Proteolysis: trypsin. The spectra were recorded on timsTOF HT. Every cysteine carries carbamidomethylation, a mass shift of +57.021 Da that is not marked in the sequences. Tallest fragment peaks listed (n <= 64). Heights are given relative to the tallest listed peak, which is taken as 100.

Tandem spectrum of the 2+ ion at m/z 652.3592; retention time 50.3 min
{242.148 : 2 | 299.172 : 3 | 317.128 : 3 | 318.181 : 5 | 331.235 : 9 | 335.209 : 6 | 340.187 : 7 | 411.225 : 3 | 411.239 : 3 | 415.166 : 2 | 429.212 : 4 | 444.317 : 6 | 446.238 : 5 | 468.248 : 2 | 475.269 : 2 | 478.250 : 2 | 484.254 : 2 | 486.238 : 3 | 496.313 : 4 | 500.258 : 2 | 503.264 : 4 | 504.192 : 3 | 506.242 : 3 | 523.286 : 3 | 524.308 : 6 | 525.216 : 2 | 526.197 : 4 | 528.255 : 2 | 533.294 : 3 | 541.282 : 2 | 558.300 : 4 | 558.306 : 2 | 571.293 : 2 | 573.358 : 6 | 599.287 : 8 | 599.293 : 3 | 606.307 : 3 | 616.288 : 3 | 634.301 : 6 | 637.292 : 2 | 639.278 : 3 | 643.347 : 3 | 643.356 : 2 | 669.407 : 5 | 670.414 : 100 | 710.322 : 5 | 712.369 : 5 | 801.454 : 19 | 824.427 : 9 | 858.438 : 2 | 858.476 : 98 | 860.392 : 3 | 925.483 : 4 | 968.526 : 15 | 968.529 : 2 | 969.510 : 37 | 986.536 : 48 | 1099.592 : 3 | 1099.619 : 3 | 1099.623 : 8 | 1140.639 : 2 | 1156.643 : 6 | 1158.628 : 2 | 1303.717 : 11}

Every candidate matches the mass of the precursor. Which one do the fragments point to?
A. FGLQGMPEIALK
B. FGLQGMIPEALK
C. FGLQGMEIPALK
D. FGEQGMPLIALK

A, FGLQGMPEIALK. b and y ions with a match: 14 for A, 11 for B, 11 for C and 5 for D.

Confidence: 99%
Peak assignments:
- 242.148: internal LQ
- 299.172: internal GLQ
- 317.128: internal QGM
- 318.181: b3
- 331.235: y3
- 340.187: internal PEI
- 411.225: internal PEIA
- 415.166: internal GMPE
- 429.212: b4-NH3
- 444.317: y4
- 446.238: b4
- 475.269: a5
- 486.238: b5-NH3
- 503.264: b5
- 524.308: internal PEIAL
- 573.358: y5
- 606.307: a6
- 616.288: b6-H2O
- 634.301: b6
- 643.356: p-H2O++
- 670.414: y6
- 801.454: y7
- 858.476: y8
- 860.392: b8
- 968.526: y9-H2O
- 969.510: y9-NH3
- 986.536: y9
- 1099.619: y10
- 1156.643: y11
- 1303.717: p